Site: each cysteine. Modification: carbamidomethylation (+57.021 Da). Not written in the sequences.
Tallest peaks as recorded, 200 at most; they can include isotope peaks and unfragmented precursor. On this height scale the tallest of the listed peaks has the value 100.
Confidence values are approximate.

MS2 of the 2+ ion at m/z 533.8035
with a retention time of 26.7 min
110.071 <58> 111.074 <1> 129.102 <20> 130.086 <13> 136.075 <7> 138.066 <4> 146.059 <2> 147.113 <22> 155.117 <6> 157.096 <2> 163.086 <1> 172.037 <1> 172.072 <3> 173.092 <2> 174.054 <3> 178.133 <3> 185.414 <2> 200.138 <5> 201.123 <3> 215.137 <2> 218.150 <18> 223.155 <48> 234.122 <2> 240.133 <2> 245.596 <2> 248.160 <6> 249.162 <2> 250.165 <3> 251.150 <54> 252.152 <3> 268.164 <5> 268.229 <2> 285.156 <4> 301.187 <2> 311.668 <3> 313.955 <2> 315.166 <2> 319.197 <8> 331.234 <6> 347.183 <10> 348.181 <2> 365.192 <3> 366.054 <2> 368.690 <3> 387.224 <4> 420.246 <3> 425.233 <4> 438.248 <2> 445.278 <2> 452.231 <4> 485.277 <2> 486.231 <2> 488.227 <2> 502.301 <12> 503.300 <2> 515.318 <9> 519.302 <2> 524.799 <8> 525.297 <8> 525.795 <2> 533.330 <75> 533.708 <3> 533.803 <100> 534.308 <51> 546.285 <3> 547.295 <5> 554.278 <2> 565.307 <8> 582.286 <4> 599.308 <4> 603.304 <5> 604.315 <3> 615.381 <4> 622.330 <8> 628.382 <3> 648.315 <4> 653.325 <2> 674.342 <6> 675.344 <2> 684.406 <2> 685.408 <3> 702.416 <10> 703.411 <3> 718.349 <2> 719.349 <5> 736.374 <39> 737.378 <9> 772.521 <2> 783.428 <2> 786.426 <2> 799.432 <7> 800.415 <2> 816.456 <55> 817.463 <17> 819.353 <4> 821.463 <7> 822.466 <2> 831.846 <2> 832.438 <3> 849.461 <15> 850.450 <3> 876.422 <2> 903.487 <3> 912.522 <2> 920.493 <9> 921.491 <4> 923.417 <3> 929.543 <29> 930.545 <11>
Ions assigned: 147.113 y1, 218.150 y2, 331.234 y3, 445.278 y4, 502.301 y5, 615.381 y6, 702.416 y7, 816.456 y8, 929.543 y9, 251.150 b2, 365.192 b3, 565.307 b5, 622.330 b6, 311.668 b6(2+), 736.374 b7, 368.690 b7(2+), 849.461 b8, 425.233 b8(2+), 920.493 b9, 129.102 y1-18, 130.086 y1-17, 200.138 y2-18, 201.123 y2-17, 485.277 y5-17, 684.406 y7-18, 799.432 y8-17, 912.522 y9-17, 347.183 b3-18, 547.295 b5-18, 604.315 b6-18, 719.349 b7-17, 832.438 b8-17, 223.155 a2, 821.463 a8, 524.799 p-18(2+), 533.803 p(2+), 172.072 int GN, 285.156 int LGN, 315.166 int LNS, 110.071 Imm-H, 111.074 Imm-H isotope, 252.152 b2 isotope, 503.300 y5 isotope, 525.297 p-18(2+) isotope, 525.795 p-18(2+) 2nd isotope, 534.308 p(2+) isotope, 737.378 b7 isotope, 817.463 y8 isotope, 822.466 a8 isotope, 921.491 b9 isotope, 930.545 y9 isotope
Suggested sequence: HLNSLGNLAK
Confidence in the match: very high
Molecular formula: C46H79N15O14
Calculated mass: 1065.5931 Da
Neutral mass: 1065.592 Da
Residues the ladder does not order: none

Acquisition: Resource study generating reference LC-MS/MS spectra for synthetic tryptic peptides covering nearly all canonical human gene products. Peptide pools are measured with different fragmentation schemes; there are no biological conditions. Experimental condition: run type: standard. Fragmentation: HCD. These are synthetic peptides, not a digest.